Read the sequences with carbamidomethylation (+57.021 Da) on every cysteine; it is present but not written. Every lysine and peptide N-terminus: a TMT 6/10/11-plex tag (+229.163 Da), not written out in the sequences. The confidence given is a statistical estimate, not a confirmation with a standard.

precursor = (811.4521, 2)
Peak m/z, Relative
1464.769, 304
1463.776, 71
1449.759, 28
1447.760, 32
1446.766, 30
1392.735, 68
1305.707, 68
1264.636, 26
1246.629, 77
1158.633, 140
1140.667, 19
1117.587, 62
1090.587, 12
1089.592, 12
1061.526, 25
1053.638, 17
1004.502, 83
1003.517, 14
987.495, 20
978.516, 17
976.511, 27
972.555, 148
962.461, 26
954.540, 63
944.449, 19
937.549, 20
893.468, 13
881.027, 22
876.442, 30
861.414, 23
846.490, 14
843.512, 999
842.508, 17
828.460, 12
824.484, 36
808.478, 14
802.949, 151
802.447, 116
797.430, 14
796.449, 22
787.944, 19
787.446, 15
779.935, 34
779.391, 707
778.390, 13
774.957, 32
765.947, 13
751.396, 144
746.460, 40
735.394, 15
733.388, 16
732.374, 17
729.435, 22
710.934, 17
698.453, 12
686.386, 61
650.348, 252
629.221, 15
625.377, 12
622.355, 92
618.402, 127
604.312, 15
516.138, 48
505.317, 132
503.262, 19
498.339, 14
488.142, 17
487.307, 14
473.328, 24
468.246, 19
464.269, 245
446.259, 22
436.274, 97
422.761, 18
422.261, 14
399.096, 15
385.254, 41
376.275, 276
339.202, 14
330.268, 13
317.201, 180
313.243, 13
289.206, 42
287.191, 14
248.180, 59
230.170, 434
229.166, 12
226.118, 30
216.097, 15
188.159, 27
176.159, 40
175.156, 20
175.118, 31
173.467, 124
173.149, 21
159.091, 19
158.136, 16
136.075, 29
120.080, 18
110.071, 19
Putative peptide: SFWEPQLEK
Reliability: 99%
Next best: nothing close
Modifications: only the fixed ones; Calculated mass: 1620.8917 Da; Mass error: -1.3 ppm; Share of listed intensity explained: 72%; Bonds covered: 8 of 8; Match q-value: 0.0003; Protein: Uncharacterized protein (CTHT_0003820, G0RZQ7); Residues: 265-273; Neutral mass: 1620.890 Da
Peaks accounted for:
120.080 → imm F
159.091 → imm W
226.118 → int. PQ
230.170 → tag ion
289.206 → a1
317.201 → b1
339.202 → int. PQL
376.275 → y1
422.261 → y5^2
436.274 → a2
446.259 → b2-H2O
464.269 → b2
468.246 → int. EPQL
487.307 → y2-H2O
505.317 → y2
618.402 → y3
622.355 → a3
650.348 → b3
729.435 → y4-NH3
746.460 → y4
751.396 → a4
779.391 → b4
802.447 → p-H2O^2
802.949 → p-H2O^2+i
843.512 → y5
876.442 → b5
954.540 → y6-H2O
972.555 → y6
976.511 → a6
1004.502 → b6
1089.592 → a7
1090.587 → a7+i
1117.587 → b7
1158.633 → y7
1246.629 → b8
1305.707 → y8

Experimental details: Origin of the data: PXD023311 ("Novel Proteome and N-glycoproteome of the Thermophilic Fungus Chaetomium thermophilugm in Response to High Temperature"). The origin of the sample is Thermochaetoides thermophila. Sample details: strain: CGMCC 3.17990; material: mycelium; medium: CCM medium; time: 3 days growth; temperature: 30, 50 and 55 °C mixed in one TMT set; fraction: 4. Proteolysis: trypsin. Spectra were acquired by HCD fragmentation; the instrument was Q Exactive Plus.